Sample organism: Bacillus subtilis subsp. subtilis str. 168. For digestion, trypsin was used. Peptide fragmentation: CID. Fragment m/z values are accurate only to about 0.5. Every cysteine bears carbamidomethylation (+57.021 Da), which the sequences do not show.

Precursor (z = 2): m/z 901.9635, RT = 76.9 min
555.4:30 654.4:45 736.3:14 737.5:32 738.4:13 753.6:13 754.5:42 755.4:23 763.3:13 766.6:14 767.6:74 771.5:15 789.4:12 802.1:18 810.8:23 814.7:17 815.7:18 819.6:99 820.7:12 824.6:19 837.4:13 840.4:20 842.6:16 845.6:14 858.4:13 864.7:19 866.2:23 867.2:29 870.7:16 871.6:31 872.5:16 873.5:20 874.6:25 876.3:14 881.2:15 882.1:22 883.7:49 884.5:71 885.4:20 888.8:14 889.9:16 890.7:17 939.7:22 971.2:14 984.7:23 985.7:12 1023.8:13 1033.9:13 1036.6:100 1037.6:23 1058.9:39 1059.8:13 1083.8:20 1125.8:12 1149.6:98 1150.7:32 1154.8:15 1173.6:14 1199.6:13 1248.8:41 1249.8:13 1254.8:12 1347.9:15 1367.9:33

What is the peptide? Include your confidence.
DVLQVVIGDGEEIGNVF
Confidence: confident, 99%

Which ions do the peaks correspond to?
y8+ at 864.7 | y10+ at 1036.6 | y11+ at 1149.6 | y12+ at 1248.8 | y13+ at 1347.9 | b5+ at 555.4 | b6+ at 654.4 | b7+ at 767.6 | b8+ at 824.6 | b9+ at 939.7 | b11+ at 1125.8 | b12+ at 1254.8 | b13+ at 1367.9 | y10+ isotope at 1037.6 | y11+ isotope at 1150.7 | y12+ isotope at 1249.8

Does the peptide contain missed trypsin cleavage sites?
None.

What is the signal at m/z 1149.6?
The ion y11+ accounts for m/z 1149.6: the last 11 residues (IGDGEEIGNVF), charge 1+.

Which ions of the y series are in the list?
y8, y10, y11, y12 and y13.